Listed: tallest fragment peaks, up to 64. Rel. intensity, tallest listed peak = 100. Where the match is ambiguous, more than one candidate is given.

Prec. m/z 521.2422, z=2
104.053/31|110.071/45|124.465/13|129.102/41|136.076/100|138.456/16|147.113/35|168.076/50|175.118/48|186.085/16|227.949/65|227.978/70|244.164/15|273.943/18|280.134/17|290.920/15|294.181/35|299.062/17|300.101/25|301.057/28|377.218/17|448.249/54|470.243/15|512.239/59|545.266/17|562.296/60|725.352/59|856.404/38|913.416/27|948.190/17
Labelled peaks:
immonium M 104.053
immonium Y 136.076
b2-H2O 168.076
y1 175.118
b2 186.085
b3-NH3 300.101
y3 377.218
y4 448.249
p-H2O 2+ 512.239
y5-NH3 545.266
y5 562.296
y6 725.352
y7 856.404
y8 913.416
Best candidate: QGMYNATTR - 0.99
PTMs: none; Chemical formula: C42H68N14O15S; Share of listed intensity explained: 57%; Cleavages seen: 7 of 8; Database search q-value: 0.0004; Protein: Aflatoxin B1 aldehyde reductase member 2 (AKR7A2, O43488); Organism: Homo sapiens; Precursor neutral mass: 1040.470 Da; Termini: one end was not made by the enzyme; Stretches of unproven order: none

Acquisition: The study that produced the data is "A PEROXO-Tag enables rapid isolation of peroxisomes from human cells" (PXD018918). The sample was prepared from Homo sapiens. Sample conditions: strain: HEK293T; material: whole-cell lysate; extract: none (whole-cell digest); pool: Control-PEROXO and HA-PEROXO cells combined, high pH fractionated. Enzyme: trypsin. What were the spectra measured on? Q Exactive HF-X.